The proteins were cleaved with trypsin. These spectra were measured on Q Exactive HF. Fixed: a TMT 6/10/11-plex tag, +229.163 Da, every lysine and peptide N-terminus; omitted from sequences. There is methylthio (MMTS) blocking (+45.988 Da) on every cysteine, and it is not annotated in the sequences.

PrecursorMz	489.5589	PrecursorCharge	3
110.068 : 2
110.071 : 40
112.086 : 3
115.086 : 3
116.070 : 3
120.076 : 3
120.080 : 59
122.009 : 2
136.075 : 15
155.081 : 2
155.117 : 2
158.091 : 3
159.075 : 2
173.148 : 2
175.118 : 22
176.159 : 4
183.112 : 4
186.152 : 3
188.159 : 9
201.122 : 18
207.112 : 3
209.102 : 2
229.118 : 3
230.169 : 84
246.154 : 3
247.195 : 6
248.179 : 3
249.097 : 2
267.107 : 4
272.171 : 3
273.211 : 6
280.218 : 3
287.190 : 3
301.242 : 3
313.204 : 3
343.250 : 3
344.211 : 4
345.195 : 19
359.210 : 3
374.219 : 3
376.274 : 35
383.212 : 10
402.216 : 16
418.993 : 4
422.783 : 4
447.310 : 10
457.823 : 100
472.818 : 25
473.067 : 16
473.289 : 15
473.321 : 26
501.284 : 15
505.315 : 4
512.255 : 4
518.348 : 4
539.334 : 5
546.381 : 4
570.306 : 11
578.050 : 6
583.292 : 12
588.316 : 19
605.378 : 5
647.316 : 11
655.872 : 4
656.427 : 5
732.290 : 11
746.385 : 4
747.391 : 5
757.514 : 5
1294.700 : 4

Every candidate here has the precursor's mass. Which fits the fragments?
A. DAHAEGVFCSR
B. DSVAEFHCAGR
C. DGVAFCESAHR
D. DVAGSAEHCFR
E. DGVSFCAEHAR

It's E: DGVSFCAEHAR.

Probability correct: 99%
Assignments:
110.071  imm H
112.086  imm R-NH3
120.080  imm F
158.091  y1-NH3
175.118  y1
230.169  intact tag
246.154  y2
345.195  b1
374.219  a2
383.212  y3
402.216  b2
473.289  a3
501.284  b3
512.255  y4
570.306  b4-H2O
583.292  y5
588.316  b4
732.290  y6